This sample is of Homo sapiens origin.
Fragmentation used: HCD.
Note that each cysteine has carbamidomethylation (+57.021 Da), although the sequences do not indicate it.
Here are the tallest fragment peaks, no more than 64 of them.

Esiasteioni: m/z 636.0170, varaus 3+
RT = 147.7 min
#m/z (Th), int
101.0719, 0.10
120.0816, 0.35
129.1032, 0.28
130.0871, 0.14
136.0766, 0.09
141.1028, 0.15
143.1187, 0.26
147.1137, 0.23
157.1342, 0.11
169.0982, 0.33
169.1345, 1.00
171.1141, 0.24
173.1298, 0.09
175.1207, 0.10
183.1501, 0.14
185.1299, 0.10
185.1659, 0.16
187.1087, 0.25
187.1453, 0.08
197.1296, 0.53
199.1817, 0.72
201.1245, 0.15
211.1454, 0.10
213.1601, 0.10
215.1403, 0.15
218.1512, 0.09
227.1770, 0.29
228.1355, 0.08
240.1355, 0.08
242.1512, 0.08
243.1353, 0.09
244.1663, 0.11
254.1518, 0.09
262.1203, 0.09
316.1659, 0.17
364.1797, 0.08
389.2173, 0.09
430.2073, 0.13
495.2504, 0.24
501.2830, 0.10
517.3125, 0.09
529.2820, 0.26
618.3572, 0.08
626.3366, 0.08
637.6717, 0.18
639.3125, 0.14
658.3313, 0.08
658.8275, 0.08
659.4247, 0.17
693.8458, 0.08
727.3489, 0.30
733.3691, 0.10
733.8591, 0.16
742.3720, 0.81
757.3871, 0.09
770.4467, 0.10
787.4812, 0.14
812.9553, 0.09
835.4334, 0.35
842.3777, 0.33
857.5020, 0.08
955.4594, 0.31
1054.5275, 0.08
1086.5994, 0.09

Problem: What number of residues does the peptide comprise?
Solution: The peptide is 19 residues long.

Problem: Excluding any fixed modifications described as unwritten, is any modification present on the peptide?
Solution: The answer is yes: deamidation on N11.

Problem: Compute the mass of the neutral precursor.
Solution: 1905.029 Da, where the mass equals 3 times (m/z − 1.00728).

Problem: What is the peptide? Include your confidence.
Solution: ILPVPAFNVIN[Deamidated]GGSHAGNK
Confidence in the match: 0.99
Alternative assignments: none found

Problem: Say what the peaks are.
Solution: 147.1137 = y1, 389.2173 = y4, 727.3489 = y8, 364.1797 = y8^2, 842.3777 = y9, 955.4594 = y10, 1054.5275 = y11, 658.3313 = y13^2, 693.8458 = y14^2, 742.3720 = y15^2, 227.1770 = b2, 129.1032 = y1-H2O, 130.0871 = y1-NH3, 733.3691 = y15-H2O^2, 733.8591 = y15-NH3^2, 199.1817 = a2, 316.1659 = int. PAF, 430.2073 = int. PAFN, 529.2820 = int. PAFNV, 626.3366 = int. PVPAFN, 120.0816 = Imm-F, 658.8275 = y13^2 13C

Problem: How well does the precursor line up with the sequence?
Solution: The calculated m/z comes out at 636.0109, for an error of +9.6 ppm.

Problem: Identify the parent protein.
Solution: Gamma-enolase (ENO2, P09104), residues 144 to 162 (shared; other genes: 2).

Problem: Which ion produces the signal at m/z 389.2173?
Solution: You are looking at y4 at m/z 389.2173, which corresponds to the last 4 residues (AGNK), charge 1+.

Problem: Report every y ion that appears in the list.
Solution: y1, y4, y8, y9, y10, y11, y13, y14 and y15.